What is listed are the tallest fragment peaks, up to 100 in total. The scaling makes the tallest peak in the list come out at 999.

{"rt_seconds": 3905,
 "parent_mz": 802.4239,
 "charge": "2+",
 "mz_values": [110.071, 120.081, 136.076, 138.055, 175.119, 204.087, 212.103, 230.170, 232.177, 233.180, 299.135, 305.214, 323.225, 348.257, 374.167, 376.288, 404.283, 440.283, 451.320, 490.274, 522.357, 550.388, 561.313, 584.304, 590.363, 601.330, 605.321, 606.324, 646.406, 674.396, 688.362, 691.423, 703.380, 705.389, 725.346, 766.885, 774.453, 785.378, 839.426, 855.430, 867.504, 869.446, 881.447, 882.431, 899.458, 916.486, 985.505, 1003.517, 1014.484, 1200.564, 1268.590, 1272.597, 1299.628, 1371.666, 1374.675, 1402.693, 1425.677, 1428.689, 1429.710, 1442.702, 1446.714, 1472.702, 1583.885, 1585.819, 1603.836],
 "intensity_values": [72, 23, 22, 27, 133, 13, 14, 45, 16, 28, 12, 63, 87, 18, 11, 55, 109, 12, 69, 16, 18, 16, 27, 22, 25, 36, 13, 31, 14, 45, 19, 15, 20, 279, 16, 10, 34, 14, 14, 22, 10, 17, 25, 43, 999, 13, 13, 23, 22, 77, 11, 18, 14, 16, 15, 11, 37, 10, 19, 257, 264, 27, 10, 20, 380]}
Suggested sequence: (tmtpro)-VWDPNSPLTDR (prob. 99%)
Chemical formula: C65[13C]7H111N17[15N]2O22; Calculated mass: 1602.8327 Da; Precursor error: +0.4 ppm; Share of listed intensity explained: 61%; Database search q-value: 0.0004; Taxon: Rattus norvegicus; Measured neutral mass: 1602.833 Da; Order not fixed by the main ion series: P4-N5, P7-D10
Annotated peaks: {"175.119": "y1", "601.330": "y5", "688.362": "y6", "899.458": "y8", "1014.484": "y9", "1200.564": "y10", "404.283": "b1", "590.363": "b2", "705.389": "b3", "916.486": "b5", "1003.517": "b6", "374.167": "y3-NH3", "584.304": "y5-NH3", "785.378": "y7-NH3", "881.447": "y8-H2O", "882.431": "y8-NH3", "985.505": "b6-H2O", "376.288": "a1", "1603.836": "precursor", "212.103": "int. PN", "299.135": "int. PNS", "305.214": "intact tag"}

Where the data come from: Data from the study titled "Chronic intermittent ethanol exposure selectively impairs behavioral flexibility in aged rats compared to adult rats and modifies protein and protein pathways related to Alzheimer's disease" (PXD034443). The sample comes from Rattus norvegicus. Conditions of this sample: material: hippocampus; time: aged (70 weeks old at start); tmt mix: ethanol gavage and water gavage rats; fraction: 24. The peptides come from proteins digested with trypsin. Note that the instrument was Q Exactive HF.